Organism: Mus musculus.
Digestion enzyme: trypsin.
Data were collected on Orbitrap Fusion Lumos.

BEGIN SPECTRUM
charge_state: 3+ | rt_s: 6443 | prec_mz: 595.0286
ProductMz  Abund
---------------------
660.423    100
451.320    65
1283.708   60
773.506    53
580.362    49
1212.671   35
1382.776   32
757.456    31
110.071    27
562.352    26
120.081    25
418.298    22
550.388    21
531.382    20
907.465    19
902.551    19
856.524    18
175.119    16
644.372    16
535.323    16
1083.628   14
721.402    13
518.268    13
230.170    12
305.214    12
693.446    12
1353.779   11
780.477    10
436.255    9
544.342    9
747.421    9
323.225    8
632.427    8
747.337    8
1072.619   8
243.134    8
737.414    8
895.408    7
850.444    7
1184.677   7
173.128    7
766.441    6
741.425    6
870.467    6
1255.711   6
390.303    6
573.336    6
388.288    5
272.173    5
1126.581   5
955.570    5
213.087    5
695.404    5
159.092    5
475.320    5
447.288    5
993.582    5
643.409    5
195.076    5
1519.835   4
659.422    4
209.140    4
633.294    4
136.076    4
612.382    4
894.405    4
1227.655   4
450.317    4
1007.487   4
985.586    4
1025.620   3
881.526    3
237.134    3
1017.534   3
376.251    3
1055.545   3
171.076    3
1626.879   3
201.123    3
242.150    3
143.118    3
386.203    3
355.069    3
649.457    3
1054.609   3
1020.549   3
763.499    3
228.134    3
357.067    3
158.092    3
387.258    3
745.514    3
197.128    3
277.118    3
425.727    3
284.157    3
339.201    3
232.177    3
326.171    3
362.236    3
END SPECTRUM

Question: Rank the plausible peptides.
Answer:
1) (+304.21)-ILELETSLEK(+304.21) (firm, 99%)

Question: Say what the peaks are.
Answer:
m/z 305.214: tag ion
m/z 390.303: a1
m/z 418.298: b1
m/z 451.320: y1
m/z 531.382: b2
m/z 562.352: y2-H2O
m/z 580.362: y2
m/z 632.427: a3
m/z 660.423: b3
m/z 693.446: y3
m/z 745.514: a4
m/z 773.506: b4
m/z 780.477: y4
m/z 881.526: y5
m/z 902.551: b5
m/z 985.586: b6-H2O
m/z 1072.619: b7-H2O
Likely interfering peptide: (+304.21)-GLSVLLFNDGTQGR, charge 3, m/z 594.33; its peaks: y1 175.119, b2 475.320, y5 518.268, y6 633.294, y7 747.337, y8 894.405, y9 1007.487